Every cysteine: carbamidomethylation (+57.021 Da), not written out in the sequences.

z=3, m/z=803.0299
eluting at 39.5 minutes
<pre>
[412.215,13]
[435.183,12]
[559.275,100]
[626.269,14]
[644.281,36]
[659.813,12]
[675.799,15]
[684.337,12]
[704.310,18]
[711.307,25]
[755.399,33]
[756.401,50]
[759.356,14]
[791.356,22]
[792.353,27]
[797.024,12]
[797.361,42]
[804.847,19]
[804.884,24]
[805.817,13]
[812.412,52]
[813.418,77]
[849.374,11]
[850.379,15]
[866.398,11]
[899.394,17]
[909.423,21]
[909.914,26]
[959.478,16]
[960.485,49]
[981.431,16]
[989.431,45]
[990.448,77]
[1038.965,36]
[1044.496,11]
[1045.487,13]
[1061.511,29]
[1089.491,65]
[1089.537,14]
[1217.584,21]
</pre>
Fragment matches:
412.215: b4-H2O
684.337: y12^2+
797.024: prec-H2O^3+
797.361: prec-NH3^3+
899.394: y7
909.423: y16^2+
989.431: y17^2+
1038.965: y18^2+
1089.491: y19^2+
Shortlist: {"TQTVCSFTDGALVQHQEWDGK": "90%"}
PTMs: only the fixed ones
Monoisotopic mass: 2406.0910 Da
Precursor error: -9.6 ppm
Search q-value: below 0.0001
Order not shown by the fragments: T1-Q2, S6-D9, G10-Q14, H15-K21

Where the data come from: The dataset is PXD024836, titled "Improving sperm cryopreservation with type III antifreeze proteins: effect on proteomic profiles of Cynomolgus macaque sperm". Recorded for this sample: organism: Macaca fascicularis; material: sperm. Proteins were cut into peptides with trypsin. Acquisition instrument: timsTOF Pro.